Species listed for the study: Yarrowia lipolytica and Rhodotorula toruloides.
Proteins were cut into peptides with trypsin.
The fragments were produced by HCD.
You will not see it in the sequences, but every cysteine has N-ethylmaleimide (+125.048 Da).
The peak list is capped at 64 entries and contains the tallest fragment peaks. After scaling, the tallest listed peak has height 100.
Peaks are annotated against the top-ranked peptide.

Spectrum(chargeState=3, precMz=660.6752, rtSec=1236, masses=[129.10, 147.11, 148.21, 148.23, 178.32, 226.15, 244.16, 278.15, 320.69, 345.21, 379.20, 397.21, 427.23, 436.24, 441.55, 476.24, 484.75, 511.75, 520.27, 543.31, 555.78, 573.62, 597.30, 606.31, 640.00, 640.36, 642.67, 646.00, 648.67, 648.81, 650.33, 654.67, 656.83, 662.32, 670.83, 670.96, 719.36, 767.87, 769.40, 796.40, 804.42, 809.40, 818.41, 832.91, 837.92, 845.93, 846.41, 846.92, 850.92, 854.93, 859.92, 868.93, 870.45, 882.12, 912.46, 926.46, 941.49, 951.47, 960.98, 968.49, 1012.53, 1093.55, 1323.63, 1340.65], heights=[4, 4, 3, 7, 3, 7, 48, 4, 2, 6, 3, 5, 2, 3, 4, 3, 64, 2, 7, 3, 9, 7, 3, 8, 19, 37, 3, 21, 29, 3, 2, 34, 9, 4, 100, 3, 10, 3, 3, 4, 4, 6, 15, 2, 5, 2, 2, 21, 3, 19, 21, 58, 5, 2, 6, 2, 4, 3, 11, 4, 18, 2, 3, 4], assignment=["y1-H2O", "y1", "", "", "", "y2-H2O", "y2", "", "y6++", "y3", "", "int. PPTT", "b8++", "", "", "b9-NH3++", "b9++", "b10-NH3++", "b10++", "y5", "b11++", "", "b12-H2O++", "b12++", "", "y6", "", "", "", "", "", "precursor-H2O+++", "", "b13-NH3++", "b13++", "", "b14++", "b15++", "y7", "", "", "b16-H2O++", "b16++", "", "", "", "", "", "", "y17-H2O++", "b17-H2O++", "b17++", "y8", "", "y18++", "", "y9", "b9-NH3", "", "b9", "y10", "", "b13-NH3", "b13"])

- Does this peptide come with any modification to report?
  Modifications to report: none.

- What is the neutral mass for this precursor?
  1979.004 Da, calculated as (m/z − 1.00728) × 3.

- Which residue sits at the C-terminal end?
  Lysine (K)

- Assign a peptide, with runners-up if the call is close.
  RPRPTSSADAATEPPTTPK (99%)

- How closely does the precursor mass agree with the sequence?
  The deviation from the calculated m/z of 660.6763 is -1.7 ppm.

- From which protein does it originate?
  BY PROTMAP: gi|472584031|gb|EMS21647.1| DNA-3-methyladenine glycosylase II [Rhodosporidium toruloides NP11] gi|647400328|emb|CDR45711.1| RHTO0S11e03554g1_1 [Rhodosporidium toruloides] (FGENESH: predicted gene_3.134, A0A0K3CB16, Rhodotorula toruloides), residues 29 to 47.